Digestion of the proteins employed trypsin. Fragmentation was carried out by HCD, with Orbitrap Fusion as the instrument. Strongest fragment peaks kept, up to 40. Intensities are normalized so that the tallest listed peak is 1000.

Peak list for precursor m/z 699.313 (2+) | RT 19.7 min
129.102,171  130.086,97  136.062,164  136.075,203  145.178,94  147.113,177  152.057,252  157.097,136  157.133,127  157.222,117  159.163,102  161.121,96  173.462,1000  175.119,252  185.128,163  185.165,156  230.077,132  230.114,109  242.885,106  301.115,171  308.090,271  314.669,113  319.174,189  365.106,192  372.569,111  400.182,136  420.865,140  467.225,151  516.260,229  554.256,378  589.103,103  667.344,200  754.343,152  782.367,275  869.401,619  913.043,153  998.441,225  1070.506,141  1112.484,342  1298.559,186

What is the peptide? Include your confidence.
- VGENESDLSYER | 99%

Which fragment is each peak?
869.401  y7
554.256  y4
1112.484  y9
782.367  y6
175.119  y1
998.441  y8
136.075  imm(Y)
667.344  y5
1298.559  y11
301.115  internal-GEN
129.102  a2
467.225  y3
400.182  b4
157.097  b2